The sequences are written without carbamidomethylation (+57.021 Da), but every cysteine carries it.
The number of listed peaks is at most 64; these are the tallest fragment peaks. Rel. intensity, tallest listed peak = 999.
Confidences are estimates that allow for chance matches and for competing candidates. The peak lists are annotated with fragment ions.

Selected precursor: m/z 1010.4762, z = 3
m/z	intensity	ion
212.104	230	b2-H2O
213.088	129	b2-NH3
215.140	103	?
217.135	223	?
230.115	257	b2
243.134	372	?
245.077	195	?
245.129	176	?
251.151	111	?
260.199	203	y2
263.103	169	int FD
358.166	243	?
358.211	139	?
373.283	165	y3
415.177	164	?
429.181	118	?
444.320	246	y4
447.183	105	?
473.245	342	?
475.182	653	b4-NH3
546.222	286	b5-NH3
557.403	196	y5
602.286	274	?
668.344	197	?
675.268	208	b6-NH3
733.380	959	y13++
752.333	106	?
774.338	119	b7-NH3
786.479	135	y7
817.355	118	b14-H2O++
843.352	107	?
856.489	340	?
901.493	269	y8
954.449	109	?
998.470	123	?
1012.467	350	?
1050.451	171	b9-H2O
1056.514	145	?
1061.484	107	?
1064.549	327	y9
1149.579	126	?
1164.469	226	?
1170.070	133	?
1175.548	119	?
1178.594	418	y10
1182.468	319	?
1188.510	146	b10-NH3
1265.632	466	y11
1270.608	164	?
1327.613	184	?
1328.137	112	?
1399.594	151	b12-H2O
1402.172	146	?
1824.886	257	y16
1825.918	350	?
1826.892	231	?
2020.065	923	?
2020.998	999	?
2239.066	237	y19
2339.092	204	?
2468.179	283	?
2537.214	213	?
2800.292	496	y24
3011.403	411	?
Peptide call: QTFDAEVYNHPDFSISNYDNDIALIK
Conf.: 0.99
PTMs: none
Elemental formula: C136H197N33O46
Theoretical neutral mass: 3028.4090 Da
Intensity explained: 43%
Cleavages seen: 13 of 25
Protein: Complement factor D (adipsin) (cfd, Q6DBS8)
Residues: 88-113
Residues the ladder does not order: Q1-T2, F3-V7, Y8-H10, P11-F13, S14-I15, N20-D21, I25-K26

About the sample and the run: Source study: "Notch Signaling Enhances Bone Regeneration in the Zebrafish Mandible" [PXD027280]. The sample was obtained from Danio rerio. Sample details: material: regenerating mandible tissue. The protease used was trypsin. The measurements were made on Q Exactive HF. The peak lists were processed by MaxQuant, which moves fragments of known charge to their 1+ m/z.